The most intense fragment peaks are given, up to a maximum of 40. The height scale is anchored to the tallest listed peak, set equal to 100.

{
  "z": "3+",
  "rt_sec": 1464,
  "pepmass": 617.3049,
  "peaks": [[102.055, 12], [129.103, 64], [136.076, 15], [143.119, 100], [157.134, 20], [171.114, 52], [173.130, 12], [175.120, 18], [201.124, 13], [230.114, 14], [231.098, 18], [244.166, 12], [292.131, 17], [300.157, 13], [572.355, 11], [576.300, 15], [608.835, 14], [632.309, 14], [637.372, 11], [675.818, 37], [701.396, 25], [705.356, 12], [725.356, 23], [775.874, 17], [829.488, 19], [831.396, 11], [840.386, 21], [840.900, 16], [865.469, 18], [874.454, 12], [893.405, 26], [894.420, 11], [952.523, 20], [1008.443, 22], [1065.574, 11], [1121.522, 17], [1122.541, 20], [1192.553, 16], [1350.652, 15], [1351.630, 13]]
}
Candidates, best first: {"AVETVSAALDGMEGKKDE": 0.99}
Calculated monoisotopic mass: 1848.8775 Da; Mass error: +8.3 ppm; Backbone bonds with an ion: 10 of 17; Organism: Acididesulfobacillus acetoxydans; Residues the ladder does not order: A1-V2, G11-E13, G14-E18
Fragment annotation: 576.300 is y_5; 893.405 is y_8; 1008.443 is y_9; 1121.522 is y_10; 1192.553 is y_11; 632.309 is y_12^2+; 675.818 is y_13^2+; 725.356 is y_14^2+; 775.874 is y_15^2+; 840.386 is y_16^2+; 171.114 is b_2; 300.157 is b_3; 831.396 is y_16-18^2+; 143.119 is a_2; 173.130 is internal TV-28; 201.124 is internal TV; 230.114 is internal SAA; 231.098 is internal ET; 102.055 is immonium E
Probable second peptide in the scan: SFGLKEAAALAR (2+), giving 175.120 is y_1; 292.131 is b_3; 572.355 is y_6; 701.396 is y_7; 829.488 is y_8

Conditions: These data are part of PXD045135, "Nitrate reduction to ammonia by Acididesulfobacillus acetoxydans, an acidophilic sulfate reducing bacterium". In terms of species, the sample is from Acididesulfobacillus acetoxydans. The sample was digested using trypsin. Spectra were recorded on Orbitrap Exploris 480 using HCD fragmentation.